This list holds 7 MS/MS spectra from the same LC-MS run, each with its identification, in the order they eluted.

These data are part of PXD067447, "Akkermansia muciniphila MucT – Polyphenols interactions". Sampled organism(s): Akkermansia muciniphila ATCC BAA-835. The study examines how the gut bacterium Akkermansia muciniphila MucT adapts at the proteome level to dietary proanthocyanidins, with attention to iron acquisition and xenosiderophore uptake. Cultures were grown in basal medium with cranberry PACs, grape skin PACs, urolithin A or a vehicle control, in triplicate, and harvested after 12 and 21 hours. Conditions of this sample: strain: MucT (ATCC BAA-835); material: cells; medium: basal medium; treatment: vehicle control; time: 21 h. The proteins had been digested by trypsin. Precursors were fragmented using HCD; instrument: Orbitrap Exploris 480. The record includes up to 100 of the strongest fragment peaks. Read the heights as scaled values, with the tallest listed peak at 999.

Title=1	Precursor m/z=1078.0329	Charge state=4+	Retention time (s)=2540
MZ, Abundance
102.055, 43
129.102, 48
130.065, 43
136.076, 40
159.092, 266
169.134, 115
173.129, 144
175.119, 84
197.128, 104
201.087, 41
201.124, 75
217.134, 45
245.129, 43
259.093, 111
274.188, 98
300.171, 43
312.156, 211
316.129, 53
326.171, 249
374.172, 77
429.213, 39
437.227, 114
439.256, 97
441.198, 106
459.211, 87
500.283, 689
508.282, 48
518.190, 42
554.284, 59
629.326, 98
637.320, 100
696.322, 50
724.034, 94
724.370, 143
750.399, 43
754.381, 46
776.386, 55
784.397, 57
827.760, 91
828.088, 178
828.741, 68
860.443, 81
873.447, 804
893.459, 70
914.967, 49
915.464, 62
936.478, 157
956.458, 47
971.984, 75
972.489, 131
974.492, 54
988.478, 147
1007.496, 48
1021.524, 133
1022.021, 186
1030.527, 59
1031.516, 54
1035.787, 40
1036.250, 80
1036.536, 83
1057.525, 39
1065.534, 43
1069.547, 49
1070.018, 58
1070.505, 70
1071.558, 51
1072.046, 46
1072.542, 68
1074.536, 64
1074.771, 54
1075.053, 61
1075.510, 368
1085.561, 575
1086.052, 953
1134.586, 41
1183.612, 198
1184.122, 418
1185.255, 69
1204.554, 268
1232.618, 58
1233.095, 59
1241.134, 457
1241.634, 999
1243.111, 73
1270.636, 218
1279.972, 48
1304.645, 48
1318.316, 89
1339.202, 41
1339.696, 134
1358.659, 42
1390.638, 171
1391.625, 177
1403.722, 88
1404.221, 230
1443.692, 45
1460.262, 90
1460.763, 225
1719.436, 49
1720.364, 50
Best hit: SPREEGKPTVLIYGHYDVQPVDPVELWESDPFEPEVR, probability 99%
Elemental formula: C196H290N48O62; Calculated monoisotopic mass: 4308.1015 Da; Error: +0.2 ppm; Backbone bonds with an ion: 18 of 36; Protein: Peptidase M20 (Amuc_1759, B2UMM1); Residues the ladder does not order: S1-K7, P8-D17, P20-V21, P23-V24, P34-E35
Annotated peaks:
immonium E	102.055
immonium Y	136.076
immonium W	159.092
int PV-CO	169.134
int TV-CO	173.129
y1	175.119
int PV	197.128
int TV	201.124
int PF-CO	217.134
int PF	245.129
int EE	259.093
y2	274.188
int LW	300.171
int PVD	312.156
int WE	316.129
int PVE	326.171
int PFE	374.172
int ELW	429.213
y7 2+	437.227
int PVEL	439.256
int DPVE	441.198
y4	500.283
int WESD	518.190
y5	629.326
int PVDPVE	637.320
b19 3+	724.034
b19 3+ isotope	724.370
int PVELWE	754.381
y6	776.386
b7	784.397
b22 3+	827.760
b22 3+ isotope	828.088
y7	873.447
b17 2+	971.984
b17 2+ isotope	972.489
y8	988.478
b18 2+	1021.524
b18 2+ isotope	1022.021
y18 2+	1070.505
y9	1075.510
b19 2+	1085.561
b21 2+	1183.612
b21 2+ isotope	1184.122
y10	1204.554
b22-NH3 2+	1232.618
y21-NH3 2+	1233.095
b22 2+	1241.134
b22 2+ isotope	1241.634
b33 3+	1270.636
b24 2+	1339.202
y11	1390.638
b25 2+	1403.722
b25 2+ isotope	1404.221
b26 2+	1460.262
b26 2+ isotope	1460.763

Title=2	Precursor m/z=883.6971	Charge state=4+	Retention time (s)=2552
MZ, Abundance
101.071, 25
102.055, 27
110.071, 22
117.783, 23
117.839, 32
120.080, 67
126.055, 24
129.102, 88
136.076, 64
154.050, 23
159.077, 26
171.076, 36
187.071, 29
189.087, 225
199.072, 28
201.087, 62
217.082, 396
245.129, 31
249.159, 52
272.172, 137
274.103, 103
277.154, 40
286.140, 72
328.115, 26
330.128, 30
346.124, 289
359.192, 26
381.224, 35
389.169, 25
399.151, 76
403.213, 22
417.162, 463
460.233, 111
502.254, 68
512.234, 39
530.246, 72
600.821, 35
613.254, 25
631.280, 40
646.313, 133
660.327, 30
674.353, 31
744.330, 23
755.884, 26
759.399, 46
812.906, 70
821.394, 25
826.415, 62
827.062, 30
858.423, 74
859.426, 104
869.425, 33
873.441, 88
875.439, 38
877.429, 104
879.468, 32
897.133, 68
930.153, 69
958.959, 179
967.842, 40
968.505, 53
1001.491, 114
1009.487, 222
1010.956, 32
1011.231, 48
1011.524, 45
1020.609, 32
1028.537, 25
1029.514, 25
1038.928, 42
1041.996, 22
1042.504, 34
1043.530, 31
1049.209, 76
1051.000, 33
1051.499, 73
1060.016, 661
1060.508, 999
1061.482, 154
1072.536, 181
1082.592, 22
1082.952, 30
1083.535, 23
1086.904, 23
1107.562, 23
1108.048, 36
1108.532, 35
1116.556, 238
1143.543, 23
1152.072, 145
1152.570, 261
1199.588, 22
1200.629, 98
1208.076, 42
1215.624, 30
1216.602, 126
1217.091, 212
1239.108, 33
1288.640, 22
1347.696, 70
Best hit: TGDIDELVLVGGMTRMPAVQEMAHTLAGKEPHK, probability 90%
Elemental formula: C151H251N43O48S3; Calculated monoisotopic mass: 3530.7684 Da; Error: -2.6 ppm; Backbone bonds with an ion: 12 of 32; Protein: Chaperone protein DnaK (dnaK, B2UKV6); Residues the ladder does not order: T1-G2, D5-E6, G11-M13, T14-A23, H24-E30, H32-K33
Annotated peaks:
immonium Q	101.071
immonium E	102.055
immonium H	110.071
y1-H2O	129.102
b2	159.077
b3	274.103
y3	381.224
b6-H2O	613.254
b7	744.330
y23 3+	826.415
y24 3+	859.426
y25 3+	897.133
y26 3+	930.153
y27 3+	967.842
y29 3+	1049.209
b31 3+	1083.535
y30 3+	1086.904
y20-H2O 2+	1107.562
y20-NH3 2+	1108.048
y20 2+	1116.556
b23-NH3 2+	1199.588
b23 2+	1208.076
y23 2+	1239.108
y24 2+	1288.640
Likely interfering peptide: SEEAITTYENYFKAQNLWGMPR (3+), giving b2 217.082, y2 272.172, b3 346.124, y3 403.213, b4 417.162, y4 460.233, b5 530.246, y5 646.313, y6 759.399, y7 873.441, y8 1001.491, y9 1072.536, y10 1200.629, y11 1347.696

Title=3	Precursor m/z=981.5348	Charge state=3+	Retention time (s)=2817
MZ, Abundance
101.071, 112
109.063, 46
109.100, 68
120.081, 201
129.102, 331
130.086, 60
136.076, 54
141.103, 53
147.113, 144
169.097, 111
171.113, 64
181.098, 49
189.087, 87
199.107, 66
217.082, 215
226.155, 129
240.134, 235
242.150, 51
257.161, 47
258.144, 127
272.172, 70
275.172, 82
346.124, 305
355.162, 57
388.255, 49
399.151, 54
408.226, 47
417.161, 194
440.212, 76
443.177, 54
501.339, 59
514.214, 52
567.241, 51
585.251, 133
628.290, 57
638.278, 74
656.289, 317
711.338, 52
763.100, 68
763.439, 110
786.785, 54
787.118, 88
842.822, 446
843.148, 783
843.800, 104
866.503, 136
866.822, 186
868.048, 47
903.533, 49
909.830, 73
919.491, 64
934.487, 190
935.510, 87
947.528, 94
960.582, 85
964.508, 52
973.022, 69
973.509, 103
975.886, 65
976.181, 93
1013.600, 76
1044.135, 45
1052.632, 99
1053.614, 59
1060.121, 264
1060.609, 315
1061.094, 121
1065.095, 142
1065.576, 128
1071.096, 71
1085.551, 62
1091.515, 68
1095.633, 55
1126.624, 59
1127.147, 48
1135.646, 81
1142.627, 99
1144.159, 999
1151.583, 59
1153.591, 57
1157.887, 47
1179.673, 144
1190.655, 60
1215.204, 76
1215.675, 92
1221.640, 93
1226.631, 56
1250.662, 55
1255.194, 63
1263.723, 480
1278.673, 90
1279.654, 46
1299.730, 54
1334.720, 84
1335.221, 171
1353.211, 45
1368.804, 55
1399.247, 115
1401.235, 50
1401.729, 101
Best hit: SEEAPAAPAPKPDDVVLLEQIRDILQK, probability 99%
Elemental formula: C130H216N34O43; Calculated monoisotopic mass: 2941.5761 Da; Error: +2.2 ppm; Backbone bonds with an ion: 15 of 26; Protein: Large-conductance mechanosensitive channel (mscL, B2UQG9); Residues the ladder does not order: S1-E2, P10-K11, P12-V16, L17-E19, Q20-D23
Annotated peaks:
immonium Q	101.071
y1-H2O	129.102
y1-NH3	130.086
y1	147.113
a2	189.087
b2	217.082
int APA	240.134
y2-H2O	257.161
y2-NH3	258.144
y2	275.172
b3	346.124
y3	388.255
b4-H2O	399.151
int PAAPA	408.226
b4	417.161
y4	501.339
b5	514.214
b6-H2O	567.241
b6	585.251
a7	628.290
b7-H2O	638.278
b7	656.289
y16 2+	947.528
y8	1013.600
y18 2+	1060.121
y19 2+	1095.633
y20-NH3 2+	1135.646
y20 2+	1144.159
y21 2+	1179.673
y22 2+	1215.204
b23 2+	1221.640
y23-NH3 2+	1255.194
y23 2+	1263.723
b25 2+	1334.720
b25 2+ isotope	1335.221
y11	1368.804

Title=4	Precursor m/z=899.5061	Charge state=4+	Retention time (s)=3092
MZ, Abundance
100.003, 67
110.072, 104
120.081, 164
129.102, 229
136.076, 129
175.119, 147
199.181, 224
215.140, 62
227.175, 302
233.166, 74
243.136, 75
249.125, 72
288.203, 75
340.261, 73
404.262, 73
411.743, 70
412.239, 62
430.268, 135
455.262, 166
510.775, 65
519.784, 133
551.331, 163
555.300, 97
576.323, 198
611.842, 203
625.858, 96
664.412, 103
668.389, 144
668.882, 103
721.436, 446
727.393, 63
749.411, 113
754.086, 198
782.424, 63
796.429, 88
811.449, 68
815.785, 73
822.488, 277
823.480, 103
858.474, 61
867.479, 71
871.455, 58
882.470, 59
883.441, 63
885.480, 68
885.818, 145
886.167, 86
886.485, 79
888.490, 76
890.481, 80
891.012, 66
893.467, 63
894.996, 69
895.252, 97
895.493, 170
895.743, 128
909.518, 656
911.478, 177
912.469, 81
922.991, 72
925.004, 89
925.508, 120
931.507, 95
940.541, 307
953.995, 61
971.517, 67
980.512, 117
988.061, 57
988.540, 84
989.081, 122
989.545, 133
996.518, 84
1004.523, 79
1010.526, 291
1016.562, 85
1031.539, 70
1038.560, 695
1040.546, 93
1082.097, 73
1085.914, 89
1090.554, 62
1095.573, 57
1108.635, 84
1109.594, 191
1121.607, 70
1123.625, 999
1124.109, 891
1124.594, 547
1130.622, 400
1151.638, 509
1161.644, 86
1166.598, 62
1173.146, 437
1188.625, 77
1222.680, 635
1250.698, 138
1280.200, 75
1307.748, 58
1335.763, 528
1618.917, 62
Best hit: ILITVERDPANLPWKDLGVDVVLESTGLFTKR, probability 99%
Elemental formula: C164H268N42O48; Calculated monoisotopic mass: 3593.9821 Da; Error: +3.7 ppm; Backbone bonds with an ion: 23 of 31; Protein: Glyceraldehyde-3-phosphate dehydrogenase (Amuc_1417, B2UKW7); Residues the ladder does not order: T4-D8, P9-A10, V19-D20, T30-K31
Annotated peaks:
immonium F	120.081
y1	175.119
a2	199.181
int IT	215.140
b2	227.175
int LE	243.136
int FT	249.125
b3	340.261
y3	404.262
y7 2+	411.743
y8 2+	455.262
y9-H2O 2+	510.775
y9 2+	519.784
y4	551.331
y10 2+	576.323
b11 2+	611.842
y11 2+	625.858
y5	664.412
b12 2+	668.389
y6	721.436
b20 3+	749.411
y20 3+	754.086
b21 3+	782.424
y7	822.488
y16-H2O 2+	858.474
y16 2+	867.479
y24 3+	885.818
parent-H2O 4+	894.996
parent-NH3 4+	895.252
y8	909.518
b16-NH3 2+	922.991
y17 2+	925.004
y17 2+ isotope	925.508
b16 2+	931.507
b8	940.541
b17 2+	988.061
b18 2+	1016.562
y9	1038.560
y19 2+	1082.097
y29 3+	1085.914
b10	1108.635
y20-H2O 2+	1121.607
b20 2+	1123.625
y20 2+	1130.622
y10	1151.638
b21 2+	1173.146
b11	1222.680
y11	1250.698
b12	1335.763
b14	1618.917

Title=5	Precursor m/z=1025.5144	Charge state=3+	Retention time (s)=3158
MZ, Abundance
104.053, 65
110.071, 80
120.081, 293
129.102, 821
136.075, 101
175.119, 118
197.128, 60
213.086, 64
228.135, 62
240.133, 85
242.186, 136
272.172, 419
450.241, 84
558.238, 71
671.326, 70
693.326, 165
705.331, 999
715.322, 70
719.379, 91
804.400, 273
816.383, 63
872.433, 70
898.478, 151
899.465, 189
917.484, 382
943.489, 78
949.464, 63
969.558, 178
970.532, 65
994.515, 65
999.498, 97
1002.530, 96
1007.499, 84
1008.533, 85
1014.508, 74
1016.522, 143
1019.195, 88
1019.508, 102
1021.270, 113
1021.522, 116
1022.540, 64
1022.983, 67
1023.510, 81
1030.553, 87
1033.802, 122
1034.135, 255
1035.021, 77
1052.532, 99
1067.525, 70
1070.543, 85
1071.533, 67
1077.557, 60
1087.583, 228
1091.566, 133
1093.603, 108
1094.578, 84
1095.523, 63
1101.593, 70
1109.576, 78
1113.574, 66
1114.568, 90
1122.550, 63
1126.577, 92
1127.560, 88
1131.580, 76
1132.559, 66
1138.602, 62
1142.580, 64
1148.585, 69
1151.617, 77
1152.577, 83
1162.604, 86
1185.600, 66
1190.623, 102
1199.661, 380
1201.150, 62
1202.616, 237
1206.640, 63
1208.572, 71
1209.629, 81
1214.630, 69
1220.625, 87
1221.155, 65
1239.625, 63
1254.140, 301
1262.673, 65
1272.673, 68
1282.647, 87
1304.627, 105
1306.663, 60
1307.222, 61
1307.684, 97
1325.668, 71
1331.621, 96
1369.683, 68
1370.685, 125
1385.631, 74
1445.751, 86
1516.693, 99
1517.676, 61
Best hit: IDAEEIEEKGAEAMIGSVDGILVPGGFGDR, probability 90%
Elemental formula: C132H212N34O48S; Calculated monoisotopic mass: 3073.4914 Da; Error: +9.7 ppm; Backbone bonds with an ion: 13 of 29; Protein: CTP synthase (pyrG, B2ULX0); Residues the ladder does not order: I1-D2, A3-E5, E7-A13, G16-V18, P24-D29
Annotated peaks:
immonium M	104.053
immonium F	120.081
y1	175.119
y9-H2O 2+	450.241
b5	558.238
b6	671.326
b13 2+	693.326
y7	705.331
y8	804.400
y18-NH3 2+	872.433
y9-H2O	899.465
y9	917.484
y28 3+	949.464
parent-H2O 3+	1019.508
b20 2+	1022.983
y10	1030.553
y11-NH3	1070.543
y11	1087.583
b22-NH3 2+	1127.560
b23 2+	1185.600
y12	1202.616
b26-NH3 2+	1282.647
y14-H2O	1370.685
b13	1385.631
y15	1445.751
b14	1516.693

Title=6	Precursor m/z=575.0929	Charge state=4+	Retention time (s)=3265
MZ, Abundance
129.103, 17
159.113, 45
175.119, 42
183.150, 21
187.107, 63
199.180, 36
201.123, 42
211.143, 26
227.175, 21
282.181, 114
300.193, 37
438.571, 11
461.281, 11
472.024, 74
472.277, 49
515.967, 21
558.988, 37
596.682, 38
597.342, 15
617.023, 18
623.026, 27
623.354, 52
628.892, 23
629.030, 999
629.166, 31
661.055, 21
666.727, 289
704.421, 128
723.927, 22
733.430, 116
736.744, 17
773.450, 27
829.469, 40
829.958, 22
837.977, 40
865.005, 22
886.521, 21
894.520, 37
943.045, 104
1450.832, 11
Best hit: VSILPLEVIVRNIAAGSFSRR, probability 90%
Elemental formula: C103H177N31O28; Calculated monoisotopic mass: 2296.3379 Da; Error: +2.0 ppm; Backbone bonds with an ion: 9 of 20; Protein: Phosphoribosylaminoimidazole-succinocarboxamide synthase (purC, B2UP00); Residues the ladder does not order: I9-R20
Annotated peaks:
a2	159.113
y1	175.119
int LP-CO	183.150
b2	187.107
int IL-CO	199.180
int SI	201.123
int LP	211.143
int IL	227.175
b3-H2O	282.181
b3	300.193
y14 3+	515.967
y15 3+	558.988
y16 3+	596.682
y17 3+	629.030
y18 3+	666.727
y19 3+	704.421
y13 2+	723.927
y20 3+	733.430
y14 2+	773.450
y15-NH3 2+	829.469
y15 2+	837.977
y16 2+	894.520
y17 2+	943.045

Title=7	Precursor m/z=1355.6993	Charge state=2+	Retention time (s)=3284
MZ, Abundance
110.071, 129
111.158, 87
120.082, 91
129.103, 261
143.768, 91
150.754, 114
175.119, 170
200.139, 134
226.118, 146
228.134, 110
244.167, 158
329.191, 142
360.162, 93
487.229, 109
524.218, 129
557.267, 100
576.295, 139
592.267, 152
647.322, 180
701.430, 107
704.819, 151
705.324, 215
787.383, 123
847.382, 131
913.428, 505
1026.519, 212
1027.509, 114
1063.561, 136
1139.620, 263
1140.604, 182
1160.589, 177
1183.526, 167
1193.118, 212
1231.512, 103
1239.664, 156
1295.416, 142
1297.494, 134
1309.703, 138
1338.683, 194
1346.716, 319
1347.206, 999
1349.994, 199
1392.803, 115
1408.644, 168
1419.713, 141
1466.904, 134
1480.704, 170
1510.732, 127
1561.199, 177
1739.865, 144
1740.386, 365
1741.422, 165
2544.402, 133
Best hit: QVVCGVSGGVDSTVLAVLLHEAGVNMR, probability 90%
Elemental formula: C115H196N34O37S2; Calculated monoisotopic mass: 2709.3942 Da; Error: -3.7 ppm; Backbone bonds with an ion: 10 of 26; Protein: GMP synthase (glutamine-hydrolyzing) (Amuc_0738, B2UQ39); Residues the ladder does not order: Q1-V2, V3-G5, V6-G9, V10-L15, A16-V17, H20-E21, G23-M26
Annotated peaks:
immonium H	110.071
y1	175.119
a2	200.139
b2	228.134
b5	487.229
y5	576.295
y6	647.322
b9	787.383
y8	913.428
y9	1026.519
y10	1139.620
y12	1309.703
parent-H2O 2+	1346.716
parent-NH3 2+	1347.206